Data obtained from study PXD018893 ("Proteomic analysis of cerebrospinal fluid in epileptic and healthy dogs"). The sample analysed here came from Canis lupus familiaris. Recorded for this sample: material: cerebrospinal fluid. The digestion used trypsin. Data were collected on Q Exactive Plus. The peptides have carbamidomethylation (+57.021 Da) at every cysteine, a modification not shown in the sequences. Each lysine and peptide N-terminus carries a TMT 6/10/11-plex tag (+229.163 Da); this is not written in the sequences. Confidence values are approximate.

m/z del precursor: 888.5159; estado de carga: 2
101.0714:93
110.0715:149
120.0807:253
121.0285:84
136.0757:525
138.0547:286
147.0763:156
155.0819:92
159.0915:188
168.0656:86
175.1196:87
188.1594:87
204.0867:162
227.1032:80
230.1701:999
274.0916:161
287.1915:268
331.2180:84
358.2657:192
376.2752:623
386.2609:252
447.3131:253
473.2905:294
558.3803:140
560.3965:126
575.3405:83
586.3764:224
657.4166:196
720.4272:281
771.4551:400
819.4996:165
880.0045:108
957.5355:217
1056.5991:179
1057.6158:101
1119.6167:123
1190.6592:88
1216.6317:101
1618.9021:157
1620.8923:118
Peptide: GVSLANWVCLAK
Probability: 99%
Alternatives: n/a
Formula: C75[13C]8H136N18[15N]2O20S | Theoretical neutral mass: 1775.0170 Da | Backbone bonds with an ion: 11 of 11 | Stretches of unproven order: none
Peak assignments:
y1: 376.28
y2: 447.31
y3: 560.40
y4: 720.43
y5: 819.50
y7: 1119.62
y8: 1190.66
b1: 287.19
b2: 386.26
b3: 473.29
b4: 586.38
b5: 657.42
b6: 771.46
b7: 957.54
b8: 1056.60
b9: 1216.63
a2: 358.27
a4: 558.38
prec-NH3^2+: 880.00
Imm-W: 159.09
intact tag: 230.17